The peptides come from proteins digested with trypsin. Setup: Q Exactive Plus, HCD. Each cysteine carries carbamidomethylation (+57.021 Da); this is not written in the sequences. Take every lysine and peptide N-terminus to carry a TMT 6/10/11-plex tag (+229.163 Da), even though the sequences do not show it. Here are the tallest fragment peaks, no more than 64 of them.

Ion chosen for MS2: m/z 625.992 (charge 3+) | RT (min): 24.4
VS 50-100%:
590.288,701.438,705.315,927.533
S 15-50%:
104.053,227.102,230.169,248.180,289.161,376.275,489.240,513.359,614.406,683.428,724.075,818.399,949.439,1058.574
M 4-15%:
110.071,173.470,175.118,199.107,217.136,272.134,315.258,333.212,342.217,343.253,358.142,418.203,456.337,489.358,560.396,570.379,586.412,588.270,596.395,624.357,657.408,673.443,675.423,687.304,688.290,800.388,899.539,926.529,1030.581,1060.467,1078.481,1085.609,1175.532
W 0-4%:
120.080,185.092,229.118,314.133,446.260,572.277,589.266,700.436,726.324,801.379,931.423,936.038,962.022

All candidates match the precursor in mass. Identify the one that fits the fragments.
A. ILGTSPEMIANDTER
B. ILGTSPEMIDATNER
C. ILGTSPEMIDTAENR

ILGTSPEMIDTAENR, listed as C. Matches among the b and y ions: 14 for A, 16 for B and 18 for C.

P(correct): 99%
Fragment annotation:
imm M 104.053
y1+ 175.118
int. SP 185.092
int. PE-CO 199.107
int. PE 227.102
int. ID 229.118
whole tag 230.169
y2-NH3+ 272.134
y2+ 289.161
int. SPE 314.133
a1+ 315.258
b1+ 343.253
int. PEM 358.142
y3+ 418.203
b2+ 456.337
y4+ 489.240
b3+ 513.359
y5-H2O+ 572.277
a4+ 586.412
y10++ 588.270
y5+ 590.288
b4-H2O+ 596.395
b4+ 614.406
a5+ 673.443
b5-H2O+ 683.428
y6-H2O+ 687.304
y6-NH3+ 688.290
b5+ 701.438
y6+ 705.315
y7-H2O+ 800.388
y7-NH3+ 801.379
y7+ 818.399
a7+ 899.539
b7+ 927.533
y8-H2O+ 931.423
y8+ 949.439
a8+ 1030.581
b8+ 1058.574
y9-H2O+ 1060.467
y9+ 1078.481
y10+ 1175.532